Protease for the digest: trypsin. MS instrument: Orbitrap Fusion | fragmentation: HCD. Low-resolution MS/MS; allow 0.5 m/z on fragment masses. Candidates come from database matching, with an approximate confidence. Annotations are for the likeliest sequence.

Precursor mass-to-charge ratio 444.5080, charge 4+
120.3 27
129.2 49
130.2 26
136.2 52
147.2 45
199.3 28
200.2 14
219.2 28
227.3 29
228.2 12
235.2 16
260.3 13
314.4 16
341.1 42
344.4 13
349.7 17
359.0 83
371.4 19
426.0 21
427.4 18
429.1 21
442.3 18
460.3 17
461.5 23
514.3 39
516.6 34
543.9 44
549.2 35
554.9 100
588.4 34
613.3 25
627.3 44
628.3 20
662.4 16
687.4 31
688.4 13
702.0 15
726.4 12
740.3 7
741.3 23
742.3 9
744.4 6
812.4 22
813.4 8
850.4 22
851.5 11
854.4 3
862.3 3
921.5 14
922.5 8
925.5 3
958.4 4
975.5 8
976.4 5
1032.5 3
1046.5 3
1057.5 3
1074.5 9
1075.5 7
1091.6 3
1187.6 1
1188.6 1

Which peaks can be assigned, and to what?
554.9,y14(3+)
136.2,imm(Y)
147.2,y1
543.9,b14(3+)
627.3,b5
588.4,y5
687.4,y6
227.3,b2
461.5,y8(2+)
850.4,y7
426.0,y7(2+)
628.3,b5 iso1
442.3,y4-18
460.3,y4
314.4,b5(2+)
921.5,y8
688.4,y6 iso1
344.4,y6(2+)
260.3,y2
726.4,b6
851.5,y7 iso1
922.5,y8 iso1
925.5,b8
854.4,b7
1032.5,y9-17
1187.6,b10

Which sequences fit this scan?
  ILREDVQAYVKEAIK [0.99]

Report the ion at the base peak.
m/z 554.9 is identified as y14(3+), representing the last 14 residues (LREDVQAYVKEAIK), charge 3+.

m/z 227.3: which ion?
The annotation at m/z 227.3 is b2, which stands for the first 2 residues (IL), charge 1+.

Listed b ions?
b2, b5, b6, b7, b8, b10 and b14.

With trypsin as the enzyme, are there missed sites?
2 found, after R3 and K11.